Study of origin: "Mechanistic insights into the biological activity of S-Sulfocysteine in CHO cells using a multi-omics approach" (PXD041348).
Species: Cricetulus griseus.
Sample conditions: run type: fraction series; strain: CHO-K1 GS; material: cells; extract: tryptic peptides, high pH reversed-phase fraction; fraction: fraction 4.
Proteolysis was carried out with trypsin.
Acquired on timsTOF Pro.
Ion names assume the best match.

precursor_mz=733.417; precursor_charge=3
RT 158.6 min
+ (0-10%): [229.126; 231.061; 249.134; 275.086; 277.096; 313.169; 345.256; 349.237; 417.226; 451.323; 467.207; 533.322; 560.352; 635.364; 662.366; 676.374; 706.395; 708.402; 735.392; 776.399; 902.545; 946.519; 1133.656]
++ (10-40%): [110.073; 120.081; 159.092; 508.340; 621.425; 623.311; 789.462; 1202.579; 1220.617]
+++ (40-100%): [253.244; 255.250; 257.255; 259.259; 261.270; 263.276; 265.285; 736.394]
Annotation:
  451.323 y1 +K(tmtpro)
  508.340 y2 +G
  621.425 y3 +I
  623.311 b3 +(tmtpro)-ASC(cam)
  736.394 b4 +L
  1220.617 b8
  1202.579 b8-H2O
  708.402 a4
  159.092 W immonium
Peptide: (tmtpro)-ASC(cam)LPWNSMILIGK(tmtpro) (confidence 90%)
Molecular formula: C87[13C]14H166N20[15N]4O25S2
Monoisotopic mass: 2197.2248 Da
Explained intensity: 23%
Bond coverage: 6 of 13
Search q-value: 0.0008
Protein match: Plasminogen activator (Plat, A0A8C2MZ09)
Taxon: Cricetulus griseus